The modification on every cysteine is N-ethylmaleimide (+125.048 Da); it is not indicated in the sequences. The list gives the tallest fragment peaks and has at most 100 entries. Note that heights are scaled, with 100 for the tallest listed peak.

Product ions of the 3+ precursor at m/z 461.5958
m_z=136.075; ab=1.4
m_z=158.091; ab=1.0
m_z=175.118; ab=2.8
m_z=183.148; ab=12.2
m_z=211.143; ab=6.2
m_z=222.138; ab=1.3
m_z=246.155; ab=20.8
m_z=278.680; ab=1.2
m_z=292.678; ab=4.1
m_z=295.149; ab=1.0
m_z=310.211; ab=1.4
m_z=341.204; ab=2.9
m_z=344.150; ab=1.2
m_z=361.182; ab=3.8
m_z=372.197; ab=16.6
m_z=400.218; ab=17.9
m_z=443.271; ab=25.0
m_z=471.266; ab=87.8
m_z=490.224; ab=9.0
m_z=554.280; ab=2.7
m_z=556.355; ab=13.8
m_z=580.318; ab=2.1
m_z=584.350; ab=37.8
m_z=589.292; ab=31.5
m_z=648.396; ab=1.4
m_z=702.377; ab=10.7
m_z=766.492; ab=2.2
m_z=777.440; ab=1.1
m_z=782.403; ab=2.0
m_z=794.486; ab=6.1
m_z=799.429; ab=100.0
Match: RTNVIPIVEDAR (secure, 99%)
PTMs: none | Matched intensity: 98% | Order not fixed by the main ion series: R1-N3
Marked peaks:
y1: 175.118
y2: 246.155
y3: 361.182
y4: 490.224
y5: 589.292
y5 2+: 295.149
y6: 702.377
y7: 799.429
y7 2+: 400.218
b3: 372.197
b4: 471.266
b5: 584.350
b5 2+: 292.678
b6 2+: 341.204
b7: 794.486
y1-NH3: 158.091
y7-NH3: 782.403
a4: 443.271
a5: 556.355
a7: 766.492
int(IP-CO): 183.148
int(IP): 211.143
int(VIP): 310.211
int(PIVED): 554.280

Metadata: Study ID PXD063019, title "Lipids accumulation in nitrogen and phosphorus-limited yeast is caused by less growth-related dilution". Species in the dataset: Yarrowia lipolytica and Rhodotorula toruloides. Experimental condition: strain: IFO0880; material: cells; method: label-free data-dependent acquisition, Orbitrap Fusion Lumos. Protein digestion was performed with trypsin. Which fragmentation method? HCD.